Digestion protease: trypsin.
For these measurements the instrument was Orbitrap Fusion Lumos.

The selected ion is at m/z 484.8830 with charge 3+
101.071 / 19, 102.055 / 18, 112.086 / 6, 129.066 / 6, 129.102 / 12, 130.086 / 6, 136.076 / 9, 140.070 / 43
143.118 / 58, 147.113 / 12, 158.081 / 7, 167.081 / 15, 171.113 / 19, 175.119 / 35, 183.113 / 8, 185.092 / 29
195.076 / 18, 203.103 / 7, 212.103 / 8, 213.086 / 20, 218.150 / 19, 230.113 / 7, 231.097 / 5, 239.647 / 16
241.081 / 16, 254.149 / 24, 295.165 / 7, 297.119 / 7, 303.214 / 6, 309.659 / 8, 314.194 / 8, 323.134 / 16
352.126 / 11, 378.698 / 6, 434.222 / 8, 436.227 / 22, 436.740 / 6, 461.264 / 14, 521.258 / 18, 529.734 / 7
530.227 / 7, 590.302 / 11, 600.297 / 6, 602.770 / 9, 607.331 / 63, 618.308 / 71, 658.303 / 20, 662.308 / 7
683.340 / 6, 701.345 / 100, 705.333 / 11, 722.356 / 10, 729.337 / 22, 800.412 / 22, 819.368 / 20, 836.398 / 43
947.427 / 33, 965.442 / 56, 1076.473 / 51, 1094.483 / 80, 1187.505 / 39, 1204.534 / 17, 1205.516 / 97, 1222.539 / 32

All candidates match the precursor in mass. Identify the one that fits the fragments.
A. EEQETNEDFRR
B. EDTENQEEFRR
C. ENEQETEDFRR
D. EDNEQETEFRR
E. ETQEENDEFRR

Answer: E
Matched b and y ions per candidate: 5 for A, 4 for B, 4 for C, 4 for D and 9 for E.

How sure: 99%
Peaks accounted for:
101.071 imm(Q)
102.055 a1
112.086 imm(R-NH3)
175.119 y1
203.103 a2
212.103 TQ-H2O internal
213.086 b2-H2O
230.113 TQ internal
231.097 b2
239.647 y3++
295.165 y4-H2O++
314.194 y2-NH3
461.264 y3-NH3
590.302 y4-NH3
602.770 y9-H2O++
607.331 y4
705.333 y5-NH3
722.356 y5
819.368 y6-NH3
836.398 y6
947.427 y7-H2O
965.442 y7
1076.473 y8-H2O
1094.483 y8
1204.534 y9-H2O
1205.516 y9-NH3
1222.539 y9